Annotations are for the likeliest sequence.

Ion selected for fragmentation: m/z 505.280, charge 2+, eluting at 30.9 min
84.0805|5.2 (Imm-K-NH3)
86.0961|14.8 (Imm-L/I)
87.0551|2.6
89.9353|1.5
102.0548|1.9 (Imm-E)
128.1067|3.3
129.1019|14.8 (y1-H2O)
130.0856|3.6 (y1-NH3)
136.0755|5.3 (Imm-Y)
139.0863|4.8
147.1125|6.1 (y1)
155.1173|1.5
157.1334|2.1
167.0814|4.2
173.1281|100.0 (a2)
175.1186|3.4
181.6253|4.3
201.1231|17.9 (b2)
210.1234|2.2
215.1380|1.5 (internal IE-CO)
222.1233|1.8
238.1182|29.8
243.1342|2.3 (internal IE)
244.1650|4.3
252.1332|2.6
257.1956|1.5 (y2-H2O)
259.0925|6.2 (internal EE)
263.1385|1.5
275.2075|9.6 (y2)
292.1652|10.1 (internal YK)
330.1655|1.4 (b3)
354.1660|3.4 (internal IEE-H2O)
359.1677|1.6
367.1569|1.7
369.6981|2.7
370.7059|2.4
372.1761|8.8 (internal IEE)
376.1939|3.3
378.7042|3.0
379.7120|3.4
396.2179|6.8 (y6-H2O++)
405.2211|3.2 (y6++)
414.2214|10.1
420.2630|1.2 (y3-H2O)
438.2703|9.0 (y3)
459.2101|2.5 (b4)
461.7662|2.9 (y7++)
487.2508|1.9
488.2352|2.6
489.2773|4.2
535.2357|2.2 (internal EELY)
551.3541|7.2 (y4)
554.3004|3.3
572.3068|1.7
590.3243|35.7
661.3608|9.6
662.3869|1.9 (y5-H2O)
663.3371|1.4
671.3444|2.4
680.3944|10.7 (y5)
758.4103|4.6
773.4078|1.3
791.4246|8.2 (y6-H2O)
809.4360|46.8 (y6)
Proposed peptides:
1. SIEELYKK, confident
PTMs: none
Intensity explained: 66%
Bonds covered: 7 of 7
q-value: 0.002
Specificity: one end was not made by the enzyme
Order not fixed by the main ion series: none

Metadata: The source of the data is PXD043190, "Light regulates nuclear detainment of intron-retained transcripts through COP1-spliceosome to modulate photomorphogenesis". The sample was taken from Arabidopsis thaliana. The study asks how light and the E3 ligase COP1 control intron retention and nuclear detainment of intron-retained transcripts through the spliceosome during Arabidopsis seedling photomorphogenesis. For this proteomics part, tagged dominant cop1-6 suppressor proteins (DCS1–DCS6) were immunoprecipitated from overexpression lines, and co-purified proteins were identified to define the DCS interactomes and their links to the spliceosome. The sample: genotype: DCS2 overexpression (YFP tag); treatment: immunoprecipitation bait DCS2 (YFP tag). The protein sample was treated with trypsin for digestion. Acquisition details: instrument Orbitrap Fusion, fragmentation HCD.